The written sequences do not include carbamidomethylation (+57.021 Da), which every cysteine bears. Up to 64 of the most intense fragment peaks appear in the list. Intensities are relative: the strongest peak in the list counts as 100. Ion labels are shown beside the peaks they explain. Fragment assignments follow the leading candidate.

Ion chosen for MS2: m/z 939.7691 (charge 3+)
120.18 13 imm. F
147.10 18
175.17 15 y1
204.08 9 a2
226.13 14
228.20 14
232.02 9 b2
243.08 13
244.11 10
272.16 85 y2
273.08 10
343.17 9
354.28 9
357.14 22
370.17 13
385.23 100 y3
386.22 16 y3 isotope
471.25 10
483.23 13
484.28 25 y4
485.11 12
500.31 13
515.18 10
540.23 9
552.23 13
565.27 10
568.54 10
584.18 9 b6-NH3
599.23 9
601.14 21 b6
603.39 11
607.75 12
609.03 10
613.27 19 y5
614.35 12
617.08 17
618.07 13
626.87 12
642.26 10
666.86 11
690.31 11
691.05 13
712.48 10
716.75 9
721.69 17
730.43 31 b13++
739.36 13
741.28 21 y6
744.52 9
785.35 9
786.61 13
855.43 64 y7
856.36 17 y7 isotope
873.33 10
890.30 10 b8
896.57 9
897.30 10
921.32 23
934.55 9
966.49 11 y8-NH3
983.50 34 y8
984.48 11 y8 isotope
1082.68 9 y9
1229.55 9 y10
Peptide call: CASGPQCENVENLEFVQNQEVLPR, 99%
Mods: only the fixed ones
Chemical formula: C117H185N35O42S2
Calculated monoisotopic mass: 2816.2858 Da
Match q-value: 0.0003
Protein: Protein transport protein Sec16A (Sec16a, E9QAT4)
Protein's organism: Mus musculus
Precursor neutral mass: 2816.285 Da
Order taken from the database: C1-A2, S3-Q6, C7-E8, N9-L13

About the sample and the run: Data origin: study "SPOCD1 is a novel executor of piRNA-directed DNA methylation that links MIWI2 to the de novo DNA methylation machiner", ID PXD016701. organism=Mus musculus. Conditions of this sample: material: foetal testis; time: embryonic day 16.5; genotype: Spocd1 HA-tagged (Spocd1HA/+); treatment: benzonase; extract: anti-HA immunoprecipitation. The digest was prepared with trypsin. Fragment spectra were generated by HCD and measured on Orbitrap Fusion Lumos. Low-resolution MS/MS; allow 0.5 m/z on fragment masses.